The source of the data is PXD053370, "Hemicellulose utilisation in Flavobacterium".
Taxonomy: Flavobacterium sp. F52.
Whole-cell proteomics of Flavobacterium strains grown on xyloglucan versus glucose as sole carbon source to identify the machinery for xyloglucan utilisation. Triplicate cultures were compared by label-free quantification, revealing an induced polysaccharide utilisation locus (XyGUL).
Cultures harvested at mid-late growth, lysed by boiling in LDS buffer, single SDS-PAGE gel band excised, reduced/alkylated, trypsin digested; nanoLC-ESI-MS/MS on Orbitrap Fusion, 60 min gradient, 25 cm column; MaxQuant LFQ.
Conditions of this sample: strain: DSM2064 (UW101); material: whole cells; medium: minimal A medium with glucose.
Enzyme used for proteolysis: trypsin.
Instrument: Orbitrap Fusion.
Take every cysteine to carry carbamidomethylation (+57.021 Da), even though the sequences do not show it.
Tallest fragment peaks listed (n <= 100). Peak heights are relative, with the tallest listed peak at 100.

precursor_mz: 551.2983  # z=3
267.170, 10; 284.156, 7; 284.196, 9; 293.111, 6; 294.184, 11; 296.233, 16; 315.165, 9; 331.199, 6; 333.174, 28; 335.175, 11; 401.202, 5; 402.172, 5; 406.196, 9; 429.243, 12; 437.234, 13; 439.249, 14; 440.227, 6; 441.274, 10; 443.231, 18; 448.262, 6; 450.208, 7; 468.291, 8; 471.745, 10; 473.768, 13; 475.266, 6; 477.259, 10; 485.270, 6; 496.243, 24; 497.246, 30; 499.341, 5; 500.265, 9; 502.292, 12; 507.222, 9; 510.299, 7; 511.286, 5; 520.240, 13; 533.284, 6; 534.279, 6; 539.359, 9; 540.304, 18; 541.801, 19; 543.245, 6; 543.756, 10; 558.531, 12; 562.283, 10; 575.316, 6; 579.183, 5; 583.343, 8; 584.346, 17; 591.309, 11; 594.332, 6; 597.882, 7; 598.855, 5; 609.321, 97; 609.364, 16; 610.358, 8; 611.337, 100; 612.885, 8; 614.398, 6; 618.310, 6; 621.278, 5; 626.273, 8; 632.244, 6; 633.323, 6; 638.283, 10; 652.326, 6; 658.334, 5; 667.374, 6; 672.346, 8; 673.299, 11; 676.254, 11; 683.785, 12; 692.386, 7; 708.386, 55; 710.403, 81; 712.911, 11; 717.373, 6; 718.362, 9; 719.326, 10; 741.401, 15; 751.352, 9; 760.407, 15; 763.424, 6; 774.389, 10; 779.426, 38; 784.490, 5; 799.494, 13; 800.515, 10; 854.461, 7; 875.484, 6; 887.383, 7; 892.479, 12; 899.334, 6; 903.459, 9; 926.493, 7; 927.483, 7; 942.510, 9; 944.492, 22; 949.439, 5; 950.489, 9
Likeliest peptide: TPIIDAVYAVLYEGK, 90%
Formula: C78H122N16O23
Precursor error: -8.3 ppm
Intensity explained: 44%
Bond coverage: 9 of 14
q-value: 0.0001
From protein: Glycerol-3-phosphate dehydrogenase (gpsA, A0A1G5CGL1)
Location: 303-317
Neutral mass: 1650.873 Da
Fragment annotation: 284.196: a3 | 293.111: int. YE | 294.184: b3-H2O | 315.165: y3-H2O | 333.174: y3 | 406.196: int. LYE | 439.249: int. PIID | 471.745: y8++ | 485.270: y13+++ | 496.243: y4 | 540.304: b5 | 583.343: a6 | 591.309: y5-H2O | 609.321: y5 | 611.337: b6 | 692.386: b7-H2O | 708.386: y6 | 710.403: b7 | 779.426: y7 | 926.493: b9-H2O | 944.492: b9